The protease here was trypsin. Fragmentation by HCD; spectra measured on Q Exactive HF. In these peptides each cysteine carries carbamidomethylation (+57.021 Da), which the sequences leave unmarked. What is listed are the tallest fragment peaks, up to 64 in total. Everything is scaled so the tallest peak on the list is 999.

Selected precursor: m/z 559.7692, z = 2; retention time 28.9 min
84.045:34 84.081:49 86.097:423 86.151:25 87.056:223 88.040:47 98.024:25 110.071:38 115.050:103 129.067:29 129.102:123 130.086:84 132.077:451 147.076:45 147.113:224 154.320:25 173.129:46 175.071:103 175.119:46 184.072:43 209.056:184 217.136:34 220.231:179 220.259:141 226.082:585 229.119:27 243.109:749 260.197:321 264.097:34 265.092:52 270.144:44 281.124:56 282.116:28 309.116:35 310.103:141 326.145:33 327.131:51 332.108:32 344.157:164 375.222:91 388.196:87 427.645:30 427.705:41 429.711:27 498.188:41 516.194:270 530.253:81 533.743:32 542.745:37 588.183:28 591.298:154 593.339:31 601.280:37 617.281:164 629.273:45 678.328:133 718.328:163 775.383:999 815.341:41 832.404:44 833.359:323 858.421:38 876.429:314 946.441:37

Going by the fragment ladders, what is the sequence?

Since the precursor at m/z 559.7692 has charge 2+, its neutral mass is 1117.524 Da.

Beginning at water plus a proton (19.018), read the y ions from the C-terminus:
y1 147.113: +128.095 = K
y2 260.197: +113.084 = L/I
y3 375.222: +115.025 = D
y5 591.298: +216.076 = possibly D + T, or E + S
y6 678.328: +87.030 = S
y7 775.383: +97.055 = P
y8 876.429: +101.046 = T
Gap from the last y ion to MH+: 242.10 = possibly N + Q

b ladder (N-terminus first), start = proton (1.007):
b2 243.109: +242.102 = possibly N + Q
b3 344.157: +101.048 = T

Result: (242.102 Da)TPS(216.076 Da)DLK, incomplete where a mass is shown. Each L may be isoleucine.

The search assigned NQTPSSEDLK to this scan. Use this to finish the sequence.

Gap 242.102 -> NQ (242.102)
Gap 216.076 -> SE (216.075)
The peptide's calculated mass is 1117.525 Da.

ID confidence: 99%
Fragment ions: 147.113 y(1), 260.197 y(2), 375.222 y(3), 591.298 y(5), 678.328 y(6), 775.383 y(7), 388.196 y(7)++, 876.429 y(8), 243.109 b(2), 344.157 b(3), 129.102 y(1)-H2O, 130.086 y(1)-NH3, 858.421 y(8)-H2O, 429.711 y(8)-H2O++, 226.082 b(2)-NH3, 326.145 b(3)-H2O, 327.131 b(3)-NH3, 87.056 a(1), 229.119 DL internal, 332.108 SED internal, 516.194 PSSED internal, 629.273 PSSEDL internal, 84.045 imm E-H2O, 84.081 imm K-NH3, 86.097 imm L/I, 88.040 imm D
Further peaks fit a co-eluting peptide: SSIDTSSMHR, charge 2, m/z 560.76; its peaks: 175.071 b(2), 175.119 y(1), 530.253 y(4), 617.281 y(5), 718.328 y(6), 833.359 y(7), 946.441 y(8)